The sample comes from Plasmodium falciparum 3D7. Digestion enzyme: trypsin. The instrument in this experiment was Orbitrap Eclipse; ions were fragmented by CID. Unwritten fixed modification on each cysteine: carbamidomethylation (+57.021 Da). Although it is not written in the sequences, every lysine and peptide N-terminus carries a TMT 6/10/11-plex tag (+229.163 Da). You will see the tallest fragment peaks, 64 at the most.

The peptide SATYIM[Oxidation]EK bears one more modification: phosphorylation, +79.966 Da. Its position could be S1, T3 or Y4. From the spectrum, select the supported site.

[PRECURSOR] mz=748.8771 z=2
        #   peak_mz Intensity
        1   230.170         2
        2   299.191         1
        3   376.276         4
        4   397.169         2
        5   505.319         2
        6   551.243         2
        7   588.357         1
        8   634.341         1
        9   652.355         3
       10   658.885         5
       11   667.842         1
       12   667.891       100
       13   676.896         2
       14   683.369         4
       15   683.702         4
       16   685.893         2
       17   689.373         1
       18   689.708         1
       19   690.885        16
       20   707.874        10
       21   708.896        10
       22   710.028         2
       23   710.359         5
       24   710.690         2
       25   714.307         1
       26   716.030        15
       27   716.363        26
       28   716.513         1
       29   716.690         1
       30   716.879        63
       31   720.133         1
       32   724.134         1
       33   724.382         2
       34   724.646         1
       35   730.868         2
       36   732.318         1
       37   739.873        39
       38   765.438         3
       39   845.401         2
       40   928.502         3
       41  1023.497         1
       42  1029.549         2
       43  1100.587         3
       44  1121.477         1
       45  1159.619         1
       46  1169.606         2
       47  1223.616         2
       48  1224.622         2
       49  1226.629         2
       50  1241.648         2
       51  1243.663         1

Localized to S1: S[Phospho]ATYIM[Oxidation]EK. The ions b1 at 397.169, y6 at 1029.549 and y7 at 1100.587 fit S1 and not T3. Agreement with y5 at 928.502, y6 at 1029.549 and y7 at 1100.587 is found for S1 but not for Y4.

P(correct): 0.99
Peaks accounted for:
- intact tag, 230.170
- y1, 376.276
- b1, 397.169
- y2, 505.319
- b3-H2O, 551.243
- y3-CH4SO, 588.357
- b4-H3PO4, 634.341
- y3, 652.355
- b4-H2O, 714.307
- parent-CH4SO^2, 716.879
- b4, 732.318
- parent-H2O^2, 739.873
- y4, 765.438
- b5, 845.401
- y5, 928.502
- b7-H3PO4, 1023.497
- y6, 1029.549
- y7, 1100.587
- b7, 1121.477